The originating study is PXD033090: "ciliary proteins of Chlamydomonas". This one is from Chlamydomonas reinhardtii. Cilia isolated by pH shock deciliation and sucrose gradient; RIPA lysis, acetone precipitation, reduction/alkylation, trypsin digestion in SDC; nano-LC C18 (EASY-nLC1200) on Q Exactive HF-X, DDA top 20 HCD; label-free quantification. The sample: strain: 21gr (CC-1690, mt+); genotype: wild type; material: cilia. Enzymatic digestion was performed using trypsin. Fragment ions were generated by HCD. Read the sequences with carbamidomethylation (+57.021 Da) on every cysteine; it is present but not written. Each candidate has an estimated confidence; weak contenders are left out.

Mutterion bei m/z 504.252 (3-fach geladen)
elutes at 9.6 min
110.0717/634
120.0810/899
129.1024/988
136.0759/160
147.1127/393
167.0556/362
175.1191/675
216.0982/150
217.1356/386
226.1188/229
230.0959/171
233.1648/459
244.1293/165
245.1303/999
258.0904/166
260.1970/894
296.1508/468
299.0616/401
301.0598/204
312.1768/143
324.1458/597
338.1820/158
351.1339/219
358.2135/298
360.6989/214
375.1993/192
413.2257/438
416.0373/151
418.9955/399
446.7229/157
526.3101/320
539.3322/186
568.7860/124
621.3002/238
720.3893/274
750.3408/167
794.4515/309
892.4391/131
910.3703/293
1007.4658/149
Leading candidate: LFDKDGN(deam)GHITHR
Certainty: 98%
Modifications: deamidation on N7
Chemical formula: C65H99N21O21
Monoisotopic mass: 1509.7324 Da
Bond coverage: 7 of 12
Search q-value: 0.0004
From protein: EF-hand domain-containing protein (CHLRE_03g178350v5, A0A2K3DXK0)
Organism: Chlamydomonas reinhardtii
Measured neutral mass: 1509.734 Da
Order not shown by the fragments: L1-K4, G6-N7, G8-H9
Peak identities:
110.0717/634 "immonium H"
120.0810/899 "immonium F"
129.1024/988 "unassigned"
136.0759/160 "unassigned"
147.1127/393 "unassigned"
167.0556/362 "unassigned"
175.1191/675 "y1"
216.0982/150 "unassigned"
217.1356/386 "unassigned"
226.1188/229 "unassigned"
230.0959/171 "unassigned"
233.1648/459 "a2"
244.1293/165 "b4-17^2+"
245.1303/999 "unassigned"
258.0904/166 "unassigned"
260.1970/894 "unassigned"
296.1508/468 "unassigned"
299.0616/401 "unassigned"
301.0598/204 "unassigned"
312.1768/143 "y2"
324.1458/597 "unassigned"
338.1820/158 "unassigned"
351.1339/219 "unassigned"
358.2135/298 "unassigned"
360.6989/214 "y6^2+"
375.1993/192 "unassigned"
413.2257/438 "y3"
416.0373/151 "unassigned"
418.9955/399 "unassigned"
446.7229/157 "y8^2+"
526.3101/320 "y4"
539.3322/186 "unassigned"
568.7860/124 "unassigned"
621.3002/238 "unassigned"
720.3893/274 "y6"
750.3408/167 "unassigned"
794.4515/309 "unassigned"
892.4391/131 "y8"
910.3703/293 "unassigned"
1007.4658/149 "y9"